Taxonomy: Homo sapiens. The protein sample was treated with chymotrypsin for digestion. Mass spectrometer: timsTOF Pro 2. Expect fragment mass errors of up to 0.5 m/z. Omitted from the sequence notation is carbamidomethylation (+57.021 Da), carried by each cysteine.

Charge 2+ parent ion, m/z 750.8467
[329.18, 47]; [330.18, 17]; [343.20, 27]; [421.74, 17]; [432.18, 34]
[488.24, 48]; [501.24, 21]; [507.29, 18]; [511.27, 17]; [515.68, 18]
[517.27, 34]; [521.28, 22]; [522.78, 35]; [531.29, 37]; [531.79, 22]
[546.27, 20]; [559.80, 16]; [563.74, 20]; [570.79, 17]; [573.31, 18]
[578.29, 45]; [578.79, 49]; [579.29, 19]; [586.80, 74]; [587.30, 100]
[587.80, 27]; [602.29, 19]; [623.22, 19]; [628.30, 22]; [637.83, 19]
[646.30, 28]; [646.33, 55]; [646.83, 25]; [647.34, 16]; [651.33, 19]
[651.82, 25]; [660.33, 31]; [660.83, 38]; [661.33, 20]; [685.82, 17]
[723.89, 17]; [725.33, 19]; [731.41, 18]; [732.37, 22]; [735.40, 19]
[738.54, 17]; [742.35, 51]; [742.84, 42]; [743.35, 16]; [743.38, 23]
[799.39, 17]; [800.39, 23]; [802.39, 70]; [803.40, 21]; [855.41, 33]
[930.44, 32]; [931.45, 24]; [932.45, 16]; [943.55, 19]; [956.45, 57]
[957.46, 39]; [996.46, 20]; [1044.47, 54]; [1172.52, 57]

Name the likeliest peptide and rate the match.
AMDNITRQNQFY [high]

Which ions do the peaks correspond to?
y2 = 329.18, y6 = 855.41, y7 = 956.45, b4 = 432.18, b6 = 646.33, b7 = 802.39, b8 = 930.44, b9 = 1044.47, b9++ = 522.78, b10 = 1172.52, b10++ = 586.80, b11++ = 660.33, b6-H2O = 628.30, a5 = 517.27, b7 13C = 803.40, b8 13C = 931.45, y7 13C = 957.46

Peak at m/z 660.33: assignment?
m/z 660.33: b11++, the first 11 residues (AMDNITRQNQF), charge 2+.

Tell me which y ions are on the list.
y2, y6 and y7.

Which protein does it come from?
Heterogeneous nuclear ribonucleoprotein U-like protein 1 (HNRNPUL1, Q9BUJ2), residues 100 to 111.